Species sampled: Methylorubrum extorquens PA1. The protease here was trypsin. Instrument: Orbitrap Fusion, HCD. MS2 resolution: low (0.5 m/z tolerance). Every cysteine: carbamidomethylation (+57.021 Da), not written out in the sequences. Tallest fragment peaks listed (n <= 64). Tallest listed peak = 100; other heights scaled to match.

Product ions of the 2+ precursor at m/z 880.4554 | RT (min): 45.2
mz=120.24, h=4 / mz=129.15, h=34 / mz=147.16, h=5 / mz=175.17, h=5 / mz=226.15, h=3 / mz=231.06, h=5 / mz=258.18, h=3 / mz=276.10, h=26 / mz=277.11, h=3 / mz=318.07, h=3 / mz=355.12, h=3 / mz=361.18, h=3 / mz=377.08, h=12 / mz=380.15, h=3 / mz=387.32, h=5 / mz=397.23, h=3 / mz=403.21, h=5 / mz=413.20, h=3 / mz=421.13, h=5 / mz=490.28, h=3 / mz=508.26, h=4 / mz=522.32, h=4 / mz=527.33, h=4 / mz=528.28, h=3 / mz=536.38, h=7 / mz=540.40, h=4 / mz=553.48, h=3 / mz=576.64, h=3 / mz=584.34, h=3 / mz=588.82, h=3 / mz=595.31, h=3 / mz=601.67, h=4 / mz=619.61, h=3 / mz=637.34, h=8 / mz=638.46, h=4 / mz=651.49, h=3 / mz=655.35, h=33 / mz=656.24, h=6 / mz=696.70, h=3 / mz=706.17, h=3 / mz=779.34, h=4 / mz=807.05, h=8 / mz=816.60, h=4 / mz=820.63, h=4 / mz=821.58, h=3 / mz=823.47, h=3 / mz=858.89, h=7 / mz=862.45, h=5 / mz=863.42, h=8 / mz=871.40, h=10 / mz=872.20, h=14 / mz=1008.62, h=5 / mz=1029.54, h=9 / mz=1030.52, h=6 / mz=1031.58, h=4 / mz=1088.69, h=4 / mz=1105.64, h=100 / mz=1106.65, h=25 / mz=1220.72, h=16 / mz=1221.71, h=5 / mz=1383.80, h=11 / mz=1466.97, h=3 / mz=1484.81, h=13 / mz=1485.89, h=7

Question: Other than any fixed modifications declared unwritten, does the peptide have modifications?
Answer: No modifications to list.

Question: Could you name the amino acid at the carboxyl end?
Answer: R = arginine.

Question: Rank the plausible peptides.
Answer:
1) FKTYDPQTQTYIVR | very high, 99%

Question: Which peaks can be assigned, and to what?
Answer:
y1+ 175.17
y3+ 387.32
y5+ 651.49
y6+ 779.34
y8+ 1008.62
y9+ 1105.64
y9++ 553.48
y10+ 1220.72
y11+ 1383.80
y12+ 1484.81
y13++ 807.05
b2+ 276.10
b3+ 377.08
b4+ 540.40
b5+ 655.35
y9-NH3+ 1088.69
b2-H2O+ 258.18
b4-H2O+ 522.32
b5-H2O+ 637.34
parent-H2O++ 871.40
b5+ 13C 656.24
y9+ 13C 1106.65
y10+ 13C 1221.71
y12+ 13C 1485.89

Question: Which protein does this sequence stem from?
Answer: Lectin-like protein BA14k (KEC54_17715, A0AAX3WA02), residues 224 to 237; it is shared, with other genes numbering 1.

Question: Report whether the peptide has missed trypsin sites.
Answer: The missed-cleavage count is 1, with no cut after K2.

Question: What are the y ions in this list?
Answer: y1, y3, y5, y6, y8, y9, y10, y11, y12 and y13.

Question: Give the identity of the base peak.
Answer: The peak at m/z 1105.64 is the ion y9+, which here means the last 9 residues (PQTQTYIVR), charge 1+.